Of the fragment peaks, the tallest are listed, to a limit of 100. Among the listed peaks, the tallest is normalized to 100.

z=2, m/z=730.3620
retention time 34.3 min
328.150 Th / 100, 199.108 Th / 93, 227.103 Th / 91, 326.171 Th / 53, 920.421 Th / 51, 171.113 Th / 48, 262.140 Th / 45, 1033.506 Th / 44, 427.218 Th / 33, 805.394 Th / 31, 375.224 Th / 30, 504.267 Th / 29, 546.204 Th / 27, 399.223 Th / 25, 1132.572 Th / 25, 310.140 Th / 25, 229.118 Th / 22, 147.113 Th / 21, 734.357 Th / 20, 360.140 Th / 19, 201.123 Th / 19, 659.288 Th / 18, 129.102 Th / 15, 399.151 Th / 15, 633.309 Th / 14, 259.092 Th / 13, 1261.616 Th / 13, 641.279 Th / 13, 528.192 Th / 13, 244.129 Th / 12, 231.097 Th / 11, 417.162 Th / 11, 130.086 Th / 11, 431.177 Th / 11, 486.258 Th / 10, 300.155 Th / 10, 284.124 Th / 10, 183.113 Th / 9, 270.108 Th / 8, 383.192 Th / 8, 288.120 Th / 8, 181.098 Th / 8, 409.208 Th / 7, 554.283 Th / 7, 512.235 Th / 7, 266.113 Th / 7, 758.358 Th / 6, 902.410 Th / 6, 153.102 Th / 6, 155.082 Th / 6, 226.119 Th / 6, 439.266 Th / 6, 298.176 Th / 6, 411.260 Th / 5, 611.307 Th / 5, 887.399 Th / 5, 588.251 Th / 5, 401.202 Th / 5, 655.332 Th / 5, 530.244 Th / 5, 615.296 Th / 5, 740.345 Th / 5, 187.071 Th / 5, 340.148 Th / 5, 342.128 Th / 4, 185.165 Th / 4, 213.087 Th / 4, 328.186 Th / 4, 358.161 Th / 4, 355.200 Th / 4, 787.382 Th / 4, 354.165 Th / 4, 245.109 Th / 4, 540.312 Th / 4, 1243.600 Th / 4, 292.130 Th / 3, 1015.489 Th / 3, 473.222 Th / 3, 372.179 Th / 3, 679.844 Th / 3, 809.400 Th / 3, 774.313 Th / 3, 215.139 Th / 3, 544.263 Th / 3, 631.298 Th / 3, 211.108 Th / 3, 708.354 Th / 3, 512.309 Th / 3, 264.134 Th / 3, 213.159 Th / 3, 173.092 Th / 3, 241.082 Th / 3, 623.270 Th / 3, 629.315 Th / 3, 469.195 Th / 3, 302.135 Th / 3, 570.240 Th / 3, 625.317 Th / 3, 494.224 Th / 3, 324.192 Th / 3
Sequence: TPEVIDATEEIDK
Confidence: very high, 99%
Modifications: none | Formula: C62H102N14O26 | Error: +0.3 ppm | Share of listed intensity explained: 83% | Bonds covered: 12 of 12 | Order taken from the database: none
Peak assignments: {"b3": 328.150, "b2": 199.108, "internal PE": 227.103, "internal PEV": 326.171, "y8": 920.421, "a2": 171.113, "y2": 262.140, "y9": 1033.506, "b4": 427.218, "y7": 805.394, "y3": 375.224, "y4": 504.267, "a4": 399.223, "y10": 1132.572, "b3-H2O": 310.140, "internal EV": 229.118, "y1": 147.113, "y6": 734.357, "internal TEE": 360.140, "internal EV-CO": 201.123, "y1-H2O": 129.102, "y5": 633.309, "internal EE": 259.092, "y11": 1261.616, "y2-H2O": 244.129, "internal TE": 231.097, "internal DATE": 417.162, "y1-NH3": 130.086, "internal ATEE": 431.177, "y4-H2O": 486.258, "a3": 300.155, "internal ATE-H2O": 284.124, "internal DAT-H2O": 270.108, "internal DAT": 288.120, "b2-H2O": 181.098, "b4-H2O": 409.208, "internal PEVID": 554.283, "y8-H2O": 902.410, "internal AT-H2O": 155.082, "internal IDAT": 401.202, "b6": 655.332, "y5-H2O": 615.296, "internal DA": 187.071, "internal EID-H2O": 340.148, "internal TEE-H2O": 342.128, "internal VI-CO": 185.165, "internal TE-H2O": 213.087, "internal VID": 328.186, "internal EID": 358.161, "y7-H2O": 787.382, "internal EEI-H2O": 354.165, "y11-H2O": 1243.600, "y9-H2O": 1015.489, "internal TEEI": 473.222, "internal EEI": 372.179, "y12^2+": 679.844, "b8-H2O": 809.400, "internal EV-H2O": 211.108, "b7-H2O": 708.354, "internal VI": 213.159, "internal AT": 173.092, "internal EE-H2O": 241.082, "internal ATE": 302.135, "internal PEVIDA": 625.317}

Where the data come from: Conditions of this sample: run type: standard. Fragmentation | HCD. The peptides are synthetic standards.